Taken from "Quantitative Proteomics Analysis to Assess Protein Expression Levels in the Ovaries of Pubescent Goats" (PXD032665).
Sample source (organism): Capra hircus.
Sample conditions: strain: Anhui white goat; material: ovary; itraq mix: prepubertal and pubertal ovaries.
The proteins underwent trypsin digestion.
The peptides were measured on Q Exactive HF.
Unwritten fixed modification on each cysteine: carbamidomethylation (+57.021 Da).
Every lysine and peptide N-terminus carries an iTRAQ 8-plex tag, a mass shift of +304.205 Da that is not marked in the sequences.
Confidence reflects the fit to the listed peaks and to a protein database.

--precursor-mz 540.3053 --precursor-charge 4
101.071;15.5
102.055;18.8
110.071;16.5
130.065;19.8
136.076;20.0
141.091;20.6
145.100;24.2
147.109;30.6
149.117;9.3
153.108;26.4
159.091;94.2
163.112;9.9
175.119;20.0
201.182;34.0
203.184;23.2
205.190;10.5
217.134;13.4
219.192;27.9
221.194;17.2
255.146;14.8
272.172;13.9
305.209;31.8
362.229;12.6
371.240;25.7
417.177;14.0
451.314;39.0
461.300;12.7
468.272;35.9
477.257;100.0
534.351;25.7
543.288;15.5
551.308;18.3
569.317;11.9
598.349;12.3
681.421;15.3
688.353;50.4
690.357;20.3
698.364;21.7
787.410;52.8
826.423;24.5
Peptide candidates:
1) YTEQLKPFGDVPR, 0.99
Modified residues: only the fixed ones
Elemental formula: C85[13C]14H156N24[15N]2O27
Calculated mass: 2157.2044 Da
Intensity explained: 34%
Precursor neutral mass: 2157.192 Da
Fragment assignments: 101.07 (Imm-Q), 102.06 (Imm-E), 136.08 (Imm-Y), 175.12 (y1), 255.15 (y2-NH3), 272.17 (y2), 371.24 (y3), 417.18 (int. PFGD), 468.27 (b1), 543.29 (y5), 551.31 (b2-H2O), 569.32 (b2), 690.36 (y6), 698.36 (b3), 787.41 (y7), 826.42 (b4)